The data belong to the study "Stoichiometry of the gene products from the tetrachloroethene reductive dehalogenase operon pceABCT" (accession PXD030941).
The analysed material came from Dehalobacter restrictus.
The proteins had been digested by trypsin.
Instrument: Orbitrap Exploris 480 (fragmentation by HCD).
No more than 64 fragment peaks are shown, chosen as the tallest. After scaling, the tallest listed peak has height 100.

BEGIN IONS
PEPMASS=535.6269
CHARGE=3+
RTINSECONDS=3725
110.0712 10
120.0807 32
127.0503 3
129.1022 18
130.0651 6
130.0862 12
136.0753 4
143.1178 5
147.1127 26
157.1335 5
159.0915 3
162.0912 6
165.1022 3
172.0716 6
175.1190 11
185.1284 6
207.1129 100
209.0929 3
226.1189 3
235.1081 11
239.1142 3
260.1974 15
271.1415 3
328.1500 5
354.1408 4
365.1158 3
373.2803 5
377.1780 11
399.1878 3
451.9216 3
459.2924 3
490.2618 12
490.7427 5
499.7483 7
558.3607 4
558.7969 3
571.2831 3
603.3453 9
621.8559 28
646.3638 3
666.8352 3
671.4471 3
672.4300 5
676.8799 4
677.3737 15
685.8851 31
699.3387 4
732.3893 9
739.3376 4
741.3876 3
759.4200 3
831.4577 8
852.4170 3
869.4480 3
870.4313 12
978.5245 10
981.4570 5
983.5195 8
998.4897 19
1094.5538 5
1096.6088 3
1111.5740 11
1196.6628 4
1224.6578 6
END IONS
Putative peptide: SFQGLREDGLELLK
Match probability: 99%
Close rivals: none
Molecular formula: C71H117N19O23; Calculated mass: 1603.8570 Da; Bond coverage: 7 of 13; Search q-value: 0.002; Protein's organism: Dehalobacter restrictus
Identified fragments: 120.0807 = Imm-F; 129.1022 = y(1)-H2O; 130.0862 = y(1)-NH3; 147.1127 = y(1); 207.1129 = a(2); 235.1081 = b(2); 260.1974 = y(2); 373.2803 = y(3); 621.8559 = y(11)++; 672.4300 = y(6); 676.8799 = y(12)-H2O++; 677.3737 = y(12)-NH3++; 685.8851 = y(12)++; 759.4200 = y(13)++